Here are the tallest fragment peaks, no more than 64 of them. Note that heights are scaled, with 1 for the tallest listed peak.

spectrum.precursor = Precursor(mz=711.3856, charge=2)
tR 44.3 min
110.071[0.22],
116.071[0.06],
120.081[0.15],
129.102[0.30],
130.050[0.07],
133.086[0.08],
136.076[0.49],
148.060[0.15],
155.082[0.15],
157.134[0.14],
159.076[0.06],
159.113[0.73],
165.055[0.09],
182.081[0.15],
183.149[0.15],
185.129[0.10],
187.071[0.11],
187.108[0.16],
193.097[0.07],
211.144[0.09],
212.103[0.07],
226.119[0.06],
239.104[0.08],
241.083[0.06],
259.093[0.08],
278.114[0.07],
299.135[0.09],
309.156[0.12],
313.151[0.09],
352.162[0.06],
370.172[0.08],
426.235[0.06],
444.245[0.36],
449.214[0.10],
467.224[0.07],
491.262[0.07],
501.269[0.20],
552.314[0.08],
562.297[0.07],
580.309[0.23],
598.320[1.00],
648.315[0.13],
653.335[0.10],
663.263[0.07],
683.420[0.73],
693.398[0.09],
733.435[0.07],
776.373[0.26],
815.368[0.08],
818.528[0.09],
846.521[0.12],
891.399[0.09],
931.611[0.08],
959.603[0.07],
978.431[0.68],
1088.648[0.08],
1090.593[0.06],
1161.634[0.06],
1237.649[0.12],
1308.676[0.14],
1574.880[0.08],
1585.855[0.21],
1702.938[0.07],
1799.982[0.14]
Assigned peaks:
148.060  y1
1237.649  y10
1308.676  y11
185.129  b2
733.435  b6
846.521  b7
959.603  b8
1088.648  b9
130.050  y1-H2O
259.093  y2-H2O
157.134  a2
818.528  a7
931.611  a8
136.076  Y immonium
Best match: IATYRKLLEGEE
Probability correct: 99%
Modified residues: none
Elemental formula: C63H104N16O21
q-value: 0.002

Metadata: The sample comes from Homo sapiens. Enzyme field: none; sample not digested. The instrument in this experiment was orbitrap.